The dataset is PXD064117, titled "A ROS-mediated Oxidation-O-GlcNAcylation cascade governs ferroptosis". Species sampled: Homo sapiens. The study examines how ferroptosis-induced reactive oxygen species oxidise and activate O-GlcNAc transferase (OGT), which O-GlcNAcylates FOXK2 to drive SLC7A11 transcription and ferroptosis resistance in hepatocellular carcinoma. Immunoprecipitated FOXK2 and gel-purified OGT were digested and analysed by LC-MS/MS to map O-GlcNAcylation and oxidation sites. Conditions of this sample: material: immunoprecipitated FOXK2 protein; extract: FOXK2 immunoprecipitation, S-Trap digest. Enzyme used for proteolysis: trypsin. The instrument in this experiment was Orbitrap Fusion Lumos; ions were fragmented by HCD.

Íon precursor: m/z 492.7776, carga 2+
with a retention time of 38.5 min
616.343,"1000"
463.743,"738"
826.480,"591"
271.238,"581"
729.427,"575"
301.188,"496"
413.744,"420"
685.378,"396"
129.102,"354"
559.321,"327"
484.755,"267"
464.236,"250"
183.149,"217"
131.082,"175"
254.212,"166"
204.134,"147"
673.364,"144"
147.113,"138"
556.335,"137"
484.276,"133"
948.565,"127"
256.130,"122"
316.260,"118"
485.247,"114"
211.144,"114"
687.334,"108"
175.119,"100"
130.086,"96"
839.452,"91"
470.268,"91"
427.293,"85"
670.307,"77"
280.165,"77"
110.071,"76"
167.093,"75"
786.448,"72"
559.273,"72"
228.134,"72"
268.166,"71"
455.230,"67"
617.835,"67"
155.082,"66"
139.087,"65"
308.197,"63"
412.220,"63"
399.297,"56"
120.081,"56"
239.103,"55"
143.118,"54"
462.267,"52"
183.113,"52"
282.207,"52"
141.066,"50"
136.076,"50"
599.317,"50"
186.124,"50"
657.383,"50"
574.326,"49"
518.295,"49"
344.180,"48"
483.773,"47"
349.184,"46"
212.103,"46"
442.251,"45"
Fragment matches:
175.12,y1
349.18,y3
462.27,y4
559.32,y5
280.17,y5²⁺
616.34,y6
729.43,y7
826.48,y8
413.74,y8²⁺
256.13,b2
599.32,y6-NH3
131.08,a1
228.13,a2
483.77,parent-H2O²⁺
268.17,internal-PLG
Best candidate: (cam)-TPLGPLSSR (confidence 80%) / something else (confidence 20%)
Precursor neutral mass: 983.541 Da